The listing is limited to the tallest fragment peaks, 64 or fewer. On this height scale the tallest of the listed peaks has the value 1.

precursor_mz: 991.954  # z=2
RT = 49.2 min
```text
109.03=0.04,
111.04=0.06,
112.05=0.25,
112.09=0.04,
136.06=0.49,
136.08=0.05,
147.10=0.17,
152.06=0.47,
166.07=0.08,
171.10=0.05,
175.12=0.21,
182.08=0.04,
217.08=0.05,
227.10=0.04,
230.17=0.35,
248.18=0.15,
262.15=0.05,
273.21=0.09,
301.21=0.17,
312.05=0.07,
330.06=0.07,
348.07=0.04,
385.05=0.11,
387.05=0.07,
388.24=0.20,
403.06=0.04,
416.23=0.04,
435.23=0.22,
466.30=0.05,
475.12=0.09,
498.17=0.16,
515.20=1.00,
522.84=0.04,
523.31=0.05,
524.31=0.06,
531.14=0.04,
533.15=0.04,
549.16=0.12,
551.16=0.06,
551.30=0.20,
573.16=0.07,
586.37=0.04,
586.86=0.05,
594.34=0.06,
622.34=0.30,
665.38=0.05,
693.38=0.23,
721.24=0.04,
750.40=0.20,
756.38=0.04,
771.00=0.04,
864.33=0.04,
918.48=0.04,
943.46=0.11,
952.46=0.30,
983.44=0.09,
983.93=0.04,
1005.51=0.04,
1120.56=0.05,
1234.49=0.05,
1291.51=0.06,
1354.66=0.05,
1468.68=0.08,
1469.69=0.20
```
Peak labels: y3 (515.20); tag ion (230.17); b4 (622.34); b5 (693.38); y1 (175.12); b3 (551.30); b2 (388.24); b6 (750.40); b1 (301.21); y3-NH3 (498.17); a1 (273.21); b13 (1468.68); a4 (594.34); a5 (665.38); Y immonium (136.08); a3 (523.31); b9 (1005.51); R-NH3 immonium (112.09); y6 (864.33); b8 (918.48)
First choice: [+229.1629]-ASYAAGPASNYADPY[+79.9663]R
Estimated confidence: strong, 90%
Close rivals: none close
Elemental formula: C82[13C]4H125N21[15N]O30P; Intensity explained: 45%; Backbone bonds with an ion: 11 of 15; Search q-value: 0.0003; From protein: Catenin delta-2 (CTNND2, Q9UQB3); Taxon: Homo sapiens

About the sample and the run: This one is from Homo sapiens. Digested with trypsin. Fragmentation | HCD.